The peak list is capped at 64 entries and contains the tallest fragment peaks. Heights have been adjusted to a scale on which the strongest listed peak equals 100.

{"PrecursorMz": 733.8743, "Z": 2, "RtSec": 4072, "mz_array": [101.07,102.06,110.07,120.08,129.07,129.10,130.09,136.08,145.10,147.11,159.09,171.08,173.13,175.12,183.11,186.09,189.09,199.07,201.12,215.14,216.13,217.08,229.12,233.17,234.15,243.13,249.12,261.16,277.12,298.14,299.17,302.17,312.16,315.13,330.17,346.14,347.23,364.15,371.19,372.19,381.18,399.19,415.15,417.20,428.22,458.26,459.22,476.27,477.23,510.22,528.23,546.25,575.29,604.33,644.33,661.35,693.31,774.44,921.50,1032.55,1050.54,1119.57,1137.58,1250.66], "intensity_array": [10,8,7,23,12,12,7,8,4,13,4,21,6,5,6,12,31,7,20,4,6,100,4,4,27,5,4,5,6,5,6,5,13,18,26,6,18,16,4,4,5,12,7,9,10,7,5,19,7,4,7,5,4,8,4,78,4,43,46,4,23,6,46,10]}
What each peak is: 147.11 y1 +K | 234.15 y2 +S | 347.23 y3 +L | 476.27 y4 +E | 604.33 y5 +Q | 661.35 y6 +G | 774.44 y7 +L | 921.50 y8 +F | 1050.54 y9 +E | 1137.58 y10 +S | 1250.66 y11 +L | 217.08 b2 +TD | 330.17 b3 +L | 417.20 b4 +S | 546.25 b5 +E | 693.31 b6 +F | 129.10 y1-H2O | 130.09 y1-NH3 | 216.13 y2-H2O | 458.26 y4-H2O | 644.33 y6-NH3 | 1032.55 y9-H2O | 1119.57 y10-H2O | 199.07 b2-H2O | 312.16 b3-H2O | 399.19 b4-H2O | 528.23 b5-H2O | 189.09 a2 | 302.17 a3 | 173.13 LS-CO internal | 183.11 LS-H2O internal | 186.09 GQ internal | 201.12 LS internal | 215.14 EL-CO internal | 229.12 DL internal | 233.17 FL-CO internal | 243.13 EL internal | 249.12 EF-CO internal | 261.16 FL internal | 277.12 EF internal | 299.17 LGQ internal | 315.13 GQE internal | 346.14 SEF-H2O internal | 364.15 SEF internal | 371.19 QEL internal | 428.22 LGQE internal | 101.07 imm. Q | 102.06 imm. E | 120.08 imm. F
Hits:
1. TDLSEFLGQELSK	99%
Modifications: none
Molecular formula: C64H103N15O24
Calculated mass: 1465.7300 Da
Matched intensity: 88%
Observed mass: 1465.734 Da
Order taken from the database: T1-D2

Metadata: Proteolysis: trypsin. The spectra were recorded with HCD fragmentation.